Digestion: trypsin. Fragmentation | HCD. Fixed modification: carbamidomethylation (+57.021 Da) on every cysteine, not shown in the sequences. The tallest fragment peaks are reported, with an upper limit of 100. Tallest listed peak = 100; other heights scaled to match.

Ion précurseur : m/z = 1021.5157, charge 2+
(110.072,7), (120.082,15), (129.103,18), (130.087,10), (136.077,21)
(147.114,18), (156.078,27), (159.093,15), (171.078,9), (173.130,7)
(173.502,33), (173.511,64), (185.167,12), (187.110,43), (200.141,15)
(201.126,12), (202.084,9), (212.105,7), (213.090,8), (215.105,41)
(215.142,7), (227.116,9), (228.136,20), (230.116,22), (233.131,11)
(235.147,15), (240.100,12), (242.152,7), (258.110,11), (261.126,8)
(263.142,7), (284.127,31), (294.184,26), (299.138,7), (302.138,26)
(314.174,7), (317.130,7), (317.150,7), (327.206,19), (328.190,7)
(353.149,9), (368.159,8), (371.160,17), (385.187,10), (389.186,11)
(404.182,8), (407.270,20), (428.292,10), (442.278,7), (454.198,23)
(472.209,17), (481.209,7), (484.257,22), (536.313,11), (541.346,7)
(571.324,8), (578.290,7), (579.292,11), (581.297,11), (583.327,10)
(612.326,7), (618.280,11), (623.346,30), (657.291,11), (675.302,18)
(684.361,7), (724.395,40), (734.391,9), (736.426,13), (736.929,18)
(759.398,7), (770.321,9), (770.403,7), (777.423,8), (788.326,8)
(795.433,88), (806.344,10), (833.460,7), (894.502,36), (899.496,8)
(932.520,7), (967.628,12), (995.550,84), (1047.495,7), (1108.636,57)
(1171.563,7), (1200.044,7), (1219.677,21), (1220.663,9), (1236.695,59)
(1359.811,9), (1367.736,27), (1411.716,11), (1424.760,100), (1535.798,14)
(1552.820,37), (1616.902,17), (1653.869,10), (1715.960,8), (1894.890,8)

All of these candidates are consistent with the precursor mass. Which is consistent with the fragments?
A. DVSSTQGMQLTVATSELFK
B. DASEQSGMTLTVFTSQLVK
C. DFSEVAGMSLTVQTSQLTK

A; DVSSTQGMQLTVATSELFK.

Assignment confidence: 0.99
Assigned peaks:
120.08,imm F
129.10,y1-H2O
130.09,y1-NH3
147.11,y1
173.13,int. TV-CO
187.11,a2
201.13,int. TV
212.11,int. TQ-H2O
215.11,b2
215.14,int. LT
230.12,int. TQ
242.15,int. QL
284.13,b3-H2O
294.18,y2
299.14,int. STQ-H2O
302.14,b3
317.13,int. QGM
317.15,int. STQ
371.16,b4-H2O
404.18,int. SSTQ
407.27,y3
472.21,b5-H2O
536.31,y4
618.28,b6
623.35,y5
657.29,b7-H2O
675.30,b7
724.40,y6
777.42,y7-H2O
788.33,b8-H2O
795.43,y7
806.34,b8
894.50,y8
995.55,y9
1047.50,b10
1108.64,y10
1219.68,y11-NH3
1236.70,y11
1367.74,y12
1424.76,y13
1535.80,y14-NH3
1552.82,y14
1653.87,y15